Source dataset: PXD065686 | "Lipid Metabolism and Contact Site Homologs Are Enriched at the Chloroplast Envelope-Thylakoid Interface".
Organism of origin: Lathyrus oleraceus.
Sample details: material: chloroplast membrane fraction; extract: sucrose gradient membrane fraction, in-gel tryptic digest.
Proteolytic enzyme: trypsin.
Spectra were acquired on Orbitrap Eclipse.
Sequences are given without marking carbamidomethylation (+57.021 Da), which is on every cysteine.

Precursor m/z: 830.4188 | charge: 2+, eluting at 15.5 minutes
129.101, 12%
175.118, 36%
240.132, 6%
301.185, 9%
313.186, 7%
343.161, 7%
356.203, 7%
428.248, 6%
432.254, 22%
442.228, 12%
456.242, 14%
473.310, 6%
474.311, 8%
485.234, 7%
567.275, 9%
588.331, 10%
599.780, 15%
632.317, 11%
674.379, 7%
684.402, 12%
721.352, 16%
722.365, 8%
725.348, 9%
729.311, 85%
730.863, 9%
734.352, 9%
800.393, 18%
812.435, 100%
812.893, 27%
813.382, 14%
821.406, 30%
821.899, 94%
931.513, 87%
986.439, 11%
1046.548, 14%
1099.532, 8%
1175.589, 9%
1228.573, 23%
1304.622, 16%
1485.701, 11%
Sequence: AQREEDSVALEKER
Posterior probability: 0.99
Modifications: none; Chemical formula: C67H114N22O27; Share of listed intensity explained: 58%; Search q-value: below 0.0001; Protein: SLH domain-containing protein (KIW84_012805, A0A9D5BIE7); Protein positions: 731-744; Protein's organism: Pisum sativum; Observed mass: 1658.823 Da; Residues whose order the peaks leave open: A1-Q2, S7-A9, K12-E13
Labelled peaks:
- y1, 175.118
- y3, 432.254
- y5, 674.379
- y8, 931.513
- y9, 1046.548
- y10, 1175.589
- y11, 1304.622
- y12(2+), 730.863
- b3, 356.203
- b6, 729.311
- b9, 986.439
- b10, 1099.532
- b11, 1228.573
- b13, 1485.701
- b13-H2O(2+), 734.352
- precursor-H2O(2+), 821.406
- precursor-NH3(2+), 821.899